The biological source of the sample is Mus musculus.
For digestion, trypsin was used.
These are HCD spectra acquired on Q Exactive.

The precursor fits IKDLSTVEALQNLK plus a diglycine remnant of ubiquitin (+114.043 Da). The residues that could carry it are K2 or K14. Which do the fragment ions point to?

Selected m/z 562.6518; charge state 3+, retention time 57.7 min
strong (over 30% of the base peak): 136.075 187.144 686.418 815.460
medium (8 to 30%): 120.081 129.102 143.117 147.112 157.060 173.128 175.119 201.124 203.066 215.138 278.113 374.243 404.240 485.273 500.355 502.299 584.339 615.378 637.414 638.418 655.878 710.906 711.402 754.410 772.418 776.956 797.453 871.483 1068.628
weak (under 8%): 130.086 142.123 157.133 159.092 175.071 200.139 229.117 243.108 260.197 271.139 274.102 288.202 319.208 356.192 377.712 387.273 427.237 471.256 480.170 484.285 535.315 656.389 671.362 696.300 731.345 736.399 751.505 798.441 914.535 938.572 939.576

The modification sits at K2, so the peptide is IK[GG]DLSTVEALQNLK. The ions y6 at 686.418, b6 at 772.418 and y7 at 815.460 fit K2 and not K14.

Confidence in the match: almost certain
What each peak is: {"y1": 147.112, "y2": 260.197, "y3": 374.243, "y4": 502.299, "y5": 615.378, "y6": 686.418, "y7": 815.460, "y8": 914.535, "b3": 471.256, "b4": 584.339, "b5": 671.362, "b6": 772.418, "b7": 871.483, "y1-H2O": 129.102, "y1-NH3": 130.086, "y4-H2O": 484.285, "y4-NH3": 485.273, "y7-H2O": 797.453, "y7-NH3": 798.441, "b6-H2O": 754.410, "b6-H2O++": 377.712, "b7-H2O++": 427.237, "LQN internal": 356.192}